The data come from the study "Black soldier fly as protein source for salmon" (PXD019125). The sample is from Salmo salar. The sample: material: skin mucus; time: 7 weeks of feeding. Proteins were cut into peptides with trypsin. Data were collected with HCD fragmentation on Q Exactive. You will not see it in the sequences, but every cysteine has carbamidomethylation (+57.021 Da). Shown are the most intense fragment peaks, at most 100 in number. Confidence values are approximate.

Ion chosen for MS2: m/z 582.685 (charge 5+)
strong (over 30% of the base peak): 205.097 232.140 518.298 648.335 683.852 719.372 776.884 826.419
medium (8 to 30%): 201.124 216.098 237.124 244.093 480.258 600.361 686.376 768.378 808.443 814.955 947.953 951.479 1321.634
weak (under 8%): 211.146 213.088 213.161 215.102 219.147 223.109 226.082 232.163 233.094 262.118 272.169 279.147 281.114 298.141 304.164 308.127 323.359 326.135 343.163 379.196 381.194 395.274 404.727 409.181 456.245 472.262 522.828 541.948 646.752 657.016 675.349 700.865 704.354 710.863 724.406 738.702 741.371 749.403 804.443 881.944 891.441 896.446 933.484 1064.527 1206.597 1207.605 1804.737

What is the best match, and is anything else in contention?
1. GFGFVTYSGVNEVDAAMEARPHKVDGR: 99%

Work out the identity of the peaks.
internal VT: 201.124
b2: 205.097
internal VD: 215.102
internal NE-CO: 216.098
internal NE-H2O: 226.082
y2: 232.140
internal NE: 244.093
b3: 262.118
internal GFV: 304.164
internal YSG: 308.127
internal VNE: 343.163
a4: 381.194
y7(2+): 404.727
b4: 409.181
y12(3+): 456.245
internal HKVD: 480.258
y9(2+): 518.298
y11(2+): 648.335
y12-NH3(2+): 675.349
y12(2+): 683.852
y13-NH3(2+): 710.863
y13(2+): 719.372
y14-NH3(2+): 768.378
y14(2+): 776.884
y7: 808.443
y15(2+): 826.419
y16-H2O(2+): 881.944
y17(2+): 947.953